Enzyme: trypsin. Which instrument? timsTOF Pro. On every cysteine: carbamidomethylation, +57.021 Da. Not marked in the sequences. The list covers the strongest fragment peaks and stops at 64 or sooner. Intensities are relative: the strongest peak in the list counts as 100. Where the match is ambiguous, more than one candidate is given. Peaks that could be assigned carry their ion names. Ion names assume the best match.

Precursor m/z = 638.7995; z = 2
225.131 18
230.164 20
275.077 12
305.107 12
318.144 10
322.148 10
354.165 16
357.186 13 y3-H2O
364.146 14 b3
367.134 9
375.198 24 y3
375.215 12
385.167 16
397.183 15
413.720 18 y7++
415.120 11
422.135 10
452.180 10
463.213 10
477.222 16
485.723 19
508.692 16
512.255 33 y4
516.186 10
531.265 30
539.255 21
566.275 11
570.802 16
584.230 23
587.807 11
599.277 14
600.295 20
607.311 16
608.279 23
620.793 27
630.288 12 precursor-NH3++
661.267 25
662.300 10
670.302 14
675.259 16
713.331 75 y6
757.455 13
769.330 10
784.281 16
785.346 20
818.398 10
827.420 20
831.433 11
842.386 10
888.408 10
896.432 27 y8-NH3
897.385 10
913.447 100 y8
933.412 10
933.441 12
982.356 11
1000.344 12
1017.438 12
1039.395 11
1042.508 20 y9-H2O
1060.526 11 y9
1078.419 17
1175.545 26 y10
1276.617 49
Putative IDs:
* TDFSLNSHNNK: 0.99
Modified residues: none
Precursor mass error: +0.1 ppm
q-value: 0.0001
Neutral mass: 1275.584 Da
Stretches of unproven order: N6-S7, N9-K11